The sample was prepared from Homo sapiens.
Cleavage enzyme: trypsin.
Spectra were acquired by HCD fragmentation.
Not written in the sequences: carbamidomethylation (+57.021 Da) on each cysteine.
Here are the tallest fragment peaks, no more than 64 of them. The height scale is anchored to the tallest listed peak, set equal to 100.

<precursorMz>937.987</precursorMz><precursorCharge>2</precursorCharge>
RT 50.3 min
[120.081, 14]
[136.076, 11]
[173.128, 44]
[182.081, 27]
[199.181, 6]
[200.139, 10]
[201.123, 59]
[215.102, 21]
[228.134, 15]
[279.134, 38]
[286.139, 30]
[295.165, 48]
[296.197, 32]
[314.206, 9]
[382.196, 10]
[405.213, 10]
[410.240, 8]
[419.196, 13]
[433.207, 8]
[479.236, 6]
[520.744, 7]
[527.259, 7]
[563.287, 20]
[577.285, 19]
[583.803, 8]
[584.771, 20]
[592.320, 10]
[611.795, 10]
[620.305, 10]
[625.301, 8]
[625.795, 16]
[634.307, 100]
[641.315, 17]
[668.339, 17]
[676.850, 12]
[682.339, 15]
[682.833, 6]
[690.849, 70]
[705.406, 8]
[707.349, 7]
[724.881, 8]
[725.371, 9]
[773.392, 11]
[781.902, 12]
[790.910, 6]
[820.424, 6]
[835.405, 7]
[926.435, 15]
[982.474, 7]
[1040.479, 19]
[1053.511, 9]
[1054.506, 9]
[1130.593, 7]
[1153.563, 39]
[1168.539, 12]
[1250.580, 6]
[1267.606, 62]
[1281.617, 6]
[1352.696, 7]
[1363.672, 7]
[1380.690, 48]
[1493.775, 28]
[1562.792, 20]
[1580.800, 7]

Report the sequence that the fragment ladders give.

The precursor ion at m/z 937.987 carries charge 2+, so its neutral mass is 1873.959 Da.

y series (read from the C-terminus; start 19.018, water plus a proton):
y1 182.081: +163.063 = Y
y2 295.165: +113.084 = L/I
y3 382.196: +87.031 = S
Taking the last y ion from MH+ leaves 1492.77 = an unassigned stretch

Series: b; read from: N-terminus; start: a proton (1.007):
b2 215.102: +214.095 = a gap that fits D + V (order open)
b3 286.139: +71.037 = A
b4 433.207: +147.068 = F
b(n) 926.435: +493.228 = an unassigned stretch
b(n) 1040.479: +114.044 = N
b(n) 1153.563: +113.084 = L/I
b(n) 1267.606: +114.043 = N
b(n) 1380.690: +113.084 = L/I
b(n) 1493.775: +113.085 = L/I
b(n) 1580.800: +87.025 = S
(MH+ - H2O) less the final b ion: 276.16 = a gap that fits L/I + Y (order open)

Putting the steps together: [214.095]AF[493.228]NLNLLSLY. This is not a full sequence. Any L could be I.

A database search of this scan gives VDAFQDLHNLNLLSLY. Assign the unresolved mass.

Gap 214.095 -> VD (214.095)
Gap 493.228 -> QDLH (493.228)
The whole peptide comes to 1873.957 Da, against 1873.959 measured.

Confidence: 99%
Peak identities:
120.081,immonium F
136.076,immonium Y
173.128,internal LS-CO
182.081,y1
200.139,internal NL-CO
201.123,internal LS
215.102,b2
228.134,internal NL
286.139,b3
295.165,y2
296.197,internal LLS-H2O
314.206,internal LLS
382.196,y3
405.213,a4
433.207,b4
479.236,internal HNLN
520.744,b9^2
577.285,b10^2
625.301,b11-H2O^2
625.795,b11-NH3^2
634.307,b11^2
682.339,b12-NH3^2
690.849,b12^2
781.902,b14-H2O^2
790.910,b14^2
926.435,b8
1040.479,b9
1153.563,b10
1250.580,b11-NH3
1267.606,b11
1352.696,a12
1363.672,b12-NH3
1380.690,b12
1493.775,b13
1562.792,b14-H2O
1580.800,b14